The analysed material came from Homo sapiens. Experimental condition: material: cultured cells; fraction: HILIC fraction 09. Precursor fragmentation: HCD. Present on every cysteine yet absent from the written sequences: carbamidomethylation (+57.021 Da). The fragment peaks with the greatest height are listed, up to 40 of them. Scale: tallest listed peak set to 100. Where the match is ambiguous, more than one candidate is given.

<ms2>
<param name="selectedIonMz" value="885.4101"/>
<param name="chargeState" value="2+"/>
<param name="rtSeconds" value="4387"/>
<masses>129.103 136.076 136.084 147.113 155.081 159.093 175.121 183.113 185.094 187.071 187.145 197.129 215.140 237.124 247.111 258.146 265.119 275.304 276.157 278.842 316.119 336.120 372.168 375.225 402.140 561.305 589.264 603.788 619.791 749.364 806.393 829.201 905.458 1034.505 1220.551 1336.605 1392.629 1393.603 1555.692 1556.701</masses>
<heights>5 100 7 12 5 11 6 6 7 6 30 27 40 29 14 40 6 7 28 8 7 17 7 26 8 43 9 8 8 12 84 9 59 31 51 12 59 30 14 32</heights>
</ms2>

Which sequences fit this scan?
{"LTYGDGEEVGGMWVEK": "99%"}

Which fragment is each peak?
m/z 129.103: y1-H2O
m/z 136.076: Y immonium
m/z 147.113: y1
m/z 159.093: W immonium
m/z 187.071: internal-GE
m/z 187.145: a2
m/z 197.129: b2-H2O
m/z 215.140: b2
m/z 237.124: internal-TY-CO
m/z 247.111: internal-TY-H2O
m/z 258.146: y2-H2O
m/z 265.119: internal-TY
m/z 276.157: y2
m/z 336.120: internal-YGD
m/z 375.225: y3
m/z 561.305: y4
m/z 589.264: b6-H2O
m/z 749.364: y6
m/z 806.393: y7
m/z 905.458: y8
m/z 1034.505: y9
m/z 1220.551: y11
m/z 1392.629: y13
m/z 1555.692: y14

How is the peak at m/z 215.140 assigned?
At m/z 215.140 the ion is b2, which denotes the first 2 residues (LT), charge 1+.

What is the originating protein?
Cytoplasmic dynein 1 heavy chain 1 (DYNC1H1, Q14204), residues 2191 to 2206.